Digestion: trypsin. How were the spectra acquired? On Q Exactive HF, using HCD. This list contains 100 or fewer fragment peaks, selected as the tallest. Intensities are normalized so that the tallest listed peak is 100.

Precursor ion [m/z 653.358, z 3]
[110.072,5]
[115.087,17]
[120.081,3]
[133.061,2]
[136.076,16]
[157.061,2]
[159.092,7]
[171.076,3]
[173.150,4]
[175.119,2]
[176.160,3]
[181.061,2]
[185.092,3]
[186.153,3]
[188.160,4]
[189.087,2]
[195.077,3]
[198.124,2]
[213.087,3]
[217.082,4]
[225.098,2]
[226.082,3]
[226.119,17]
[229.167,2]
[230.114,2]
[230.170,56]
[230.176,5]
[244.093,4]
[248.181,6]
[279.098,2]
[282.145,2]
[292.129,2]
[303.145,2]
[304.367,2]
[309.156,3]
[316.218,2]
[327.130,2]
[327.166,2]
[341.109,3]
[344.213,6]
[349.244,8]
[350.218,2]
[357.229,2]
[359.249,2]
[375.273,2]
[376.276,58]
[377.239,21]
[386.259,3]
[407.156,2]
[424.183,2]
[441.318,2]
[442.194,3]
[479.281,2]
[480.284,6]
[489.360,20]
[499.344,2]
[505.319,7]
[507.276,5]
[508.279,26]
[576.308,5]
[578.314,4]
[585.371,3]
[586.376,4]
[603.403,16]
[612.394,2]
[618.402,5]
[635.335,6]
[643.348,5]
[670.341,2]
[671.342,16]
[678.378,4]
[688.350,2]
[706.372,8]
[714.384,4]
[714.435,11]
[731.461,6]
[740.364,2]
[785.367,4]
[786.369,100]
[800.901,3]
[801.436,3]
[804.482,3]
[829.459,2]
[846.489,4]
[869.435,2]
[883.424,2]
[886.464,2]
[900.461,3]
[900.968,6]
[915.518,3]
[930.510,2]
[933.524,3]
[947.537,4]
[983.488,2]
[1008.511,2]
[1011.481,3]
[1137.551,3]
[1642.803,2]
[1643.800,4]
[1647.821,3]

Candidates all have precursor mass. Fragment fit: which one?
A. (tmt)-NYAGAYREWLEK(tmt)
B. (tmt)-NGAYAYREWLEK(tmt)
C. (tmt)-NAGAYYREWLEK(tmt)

Candidate A.

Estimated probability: 99%
Peak annotations:
376.28  y1+
505.32  y2+
618.40  y3+
804.48  y4+
933.52  y5+
344.21  b1+
507.28  b2+
578.31  b3+
635.34  b4+
706.37  b5+
869.44  b6+
359.25  y1-NH3+
915.52  y5-H2O+
1008.51  b7-NH3+
1137.55  b8-NH3+
316.22  a1+
479.28  a2+
678.38  a5+
292.13  YAG internal
136.08  immonium Y
159.09  immonium W
230.17  tag ion
Looks chimeric with: (tmt)-FMYDPQTDQNIK(tmt) [z=3] - y2+ 489.36, b2+ 508.28, y3+ 603.40, b3+ 671.34, y4+ 731.46, b4+ 786.37, y5+ 846.49, b5+ 883.42, y6+ 947.54, b6+ 1011.48